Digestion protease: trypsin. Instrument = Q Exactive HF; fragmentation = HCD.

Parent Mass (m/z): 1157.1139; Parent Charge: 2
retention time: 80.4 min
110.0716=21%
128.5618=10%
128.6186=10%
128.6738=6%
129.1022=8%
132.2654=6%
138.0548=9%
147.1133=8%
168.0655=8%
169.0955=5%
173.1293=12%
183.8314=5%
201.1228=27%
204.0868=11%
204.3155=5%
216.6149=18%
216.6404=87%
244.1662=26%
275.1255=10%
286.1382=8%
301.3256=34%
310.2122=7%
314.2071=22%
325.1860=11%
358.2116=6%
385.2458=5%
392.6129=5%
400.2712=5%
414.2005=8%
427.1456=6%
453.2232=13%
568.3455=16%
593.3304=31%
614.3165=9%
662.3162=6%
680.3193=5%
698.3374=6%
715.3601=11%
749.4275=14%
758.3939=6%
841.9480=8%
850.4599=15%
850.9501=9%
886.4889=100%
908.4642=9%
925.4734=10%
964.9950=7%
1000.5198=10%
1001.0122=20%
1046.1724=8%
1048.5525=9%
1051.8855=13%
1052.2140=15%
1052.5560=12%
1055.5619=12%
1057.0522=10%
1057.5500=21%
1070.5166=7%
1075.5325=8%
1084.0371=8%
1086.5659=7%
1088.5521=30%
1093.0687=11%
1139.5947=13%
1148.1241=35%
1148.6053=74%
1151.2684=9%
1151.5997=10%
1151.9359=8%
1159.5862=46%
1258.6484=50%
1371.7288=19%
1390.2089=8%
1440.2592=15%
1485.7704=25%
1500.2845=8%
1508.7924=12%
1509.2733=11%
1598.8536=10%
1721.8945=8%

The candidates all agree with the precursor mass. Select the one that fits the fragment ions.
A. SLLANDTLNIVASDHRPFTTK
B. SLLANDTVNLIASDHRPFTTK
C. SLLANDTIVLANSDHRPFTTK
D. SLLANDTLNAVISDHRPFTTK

A, sequence SLLANDTLNIVASDHRPFTTK. Tally of matched b and y ions: 20 for A, 16 for B, 16 for C and 17 for D.

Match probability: 99%
Peak assignments: 110.0716 (Imm-H), 129.1022 (y1-H2O), 147.1133 (y1), 173.1293 (a2), 201.1228 (b2), 314.2071 (b3), 385.2458 (b4), 414.2005 (LAND internal), 593.3304 (y5), 614.3165 (b6), 698.3374 (b7-NH3), 715.3601 (b7), 749.4275 (y6), 841.9480 (y15-NH3++), 850.4599 (y15++), 886.4889 (y7), 925.4734 (b9-NH3), 964.9950 (y17++), 1000.5198 (y18++), 1048.5525 (y19-NH3++), 1055.5619 (b10), 1057.0522 (y19++), 1057.5500 (y19++ isotope), 1070.5166 (y9-H2O), 1075.5325 (b20-NH3++), 1088.5521 (y9), 1148.1241 (p-H2O++), 1148.6053 (p-NH3++), 1159.5862 (y10), 1258.6484 (y11), 1371.7288 (y12), 1485.7704 (y13), 1598.8536 (y14)